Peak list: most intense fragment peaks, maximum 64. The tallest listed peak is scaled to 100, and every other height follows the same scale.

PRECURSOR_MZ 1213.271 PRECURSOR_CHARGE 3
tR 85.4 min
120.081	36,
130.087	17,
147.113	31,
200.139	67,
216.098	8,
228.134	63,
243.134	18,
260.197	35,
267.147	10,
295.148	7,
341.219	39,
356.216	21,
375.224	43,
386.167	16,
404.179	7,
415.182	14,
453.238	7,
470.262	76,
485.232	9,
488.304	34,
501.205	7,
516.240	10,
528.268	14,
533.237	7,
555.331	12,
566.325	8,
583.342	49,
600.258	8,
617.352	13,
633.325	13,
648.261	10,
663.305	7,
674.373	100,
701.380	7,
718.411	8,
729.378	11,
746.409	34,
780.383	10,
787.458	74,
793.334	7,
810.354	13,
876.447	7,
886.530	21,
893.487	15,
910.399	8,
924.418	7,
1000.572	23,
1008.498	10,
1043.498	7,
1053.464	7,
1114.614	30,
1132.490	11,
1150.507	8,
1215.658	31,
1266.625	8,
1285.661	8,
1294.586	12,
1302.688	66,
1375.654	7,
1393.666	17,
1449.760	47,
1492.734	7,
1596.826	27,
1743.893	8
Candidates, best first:
1. NIIELYFDNGNVVSTNTFFFSTNNVIGEIDIK 99%
Modifications: none
Chemical formula: C166H249N39O53
Monoisotopic mass: 3636.7988 Da
Observed mass: 3636.791 Da
Order taken from the database: N1-I2, N9-T17
What each peak is: 120.081 -> Imm-F, 130.087 -> y1-NH3+, 147.113 -> y1+, 200.139 -> a2+, 216.098 -> int TN, 228.134 -> b2+, 243.134 -> int IE, 260.197 -> y2+, 341.219 -> b3+, 356.216 -> int IIE, 375.224 -> y3+, 404.179 -> int STNT, 415.182 -> int GEID, 453.238 -> b4-NH3+, 470.262 -> b4+, 488.304 -> y4+, 566.325 -> b5-NH3+, 583.342 -> b5+, 617.352 -> y5+, 674.373 -> y6+, 718.411 -> a6+, 729.378 -> b6-NH3+, 746.409 -> b6+, 787.458 -> y7+, 876.447 -> b7-NH3+, 886.530 -> y8+, 893.487 -> b7+, 1000.572 -> y9+, 1008.498 -> b8+, 1114.614 -> y10+, 1215.658 -> y11+, 1285.661 -> y12-NH3+, 1302.688 -> y12+, 1375.654 -> b12-NH3+, 1449.760 -> y13+, 1596.826 -> y14+, 1743.893 -> y15+

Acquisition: The digesting enzyme was trypsin.